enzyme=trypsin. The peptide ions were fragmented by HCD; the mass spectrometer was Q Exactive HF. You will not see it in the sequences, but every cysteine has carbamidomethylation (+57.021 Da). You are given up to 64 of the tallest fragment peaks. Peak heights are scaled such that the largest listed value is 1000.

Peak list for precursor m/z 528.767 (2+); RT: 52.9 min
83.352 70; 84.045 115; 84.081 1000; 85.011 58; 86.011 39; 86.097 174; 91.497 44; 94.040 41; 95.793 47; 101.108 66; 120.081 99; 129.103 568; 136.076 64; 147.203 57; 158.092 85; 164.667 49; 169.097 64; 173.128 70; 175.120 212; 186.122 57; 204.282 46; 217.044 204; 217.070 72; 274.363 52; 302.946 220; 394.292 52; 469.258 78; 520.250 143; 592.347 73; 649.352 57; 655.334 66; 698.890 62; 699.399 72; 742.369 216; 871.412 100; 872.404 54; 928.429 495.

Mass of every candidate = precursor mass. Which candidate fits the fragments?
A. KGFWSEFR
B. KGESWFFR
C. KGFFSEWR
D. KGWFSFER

The answer is B, KGESWFFR. Per candidate, the matched b and y ions number 4 for A, 7 for B, 4 for C and 4 for D.

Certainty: very strong
Fragment ions: 84.081 = imm(K-17) | 928.429 = y7 | 742.369 = y5 | 175.120 = y1 | 520.250 = precursor-17^2+ | 84.045 = imm(E-18) | 871.412 = y6 | 120.081 = imm(F) | 158.092 = y1-17 | 469.258 = y3 | 655.334 = y4 | 101.108 = a1 | 169.097 = b2-17 | 186.122 = b2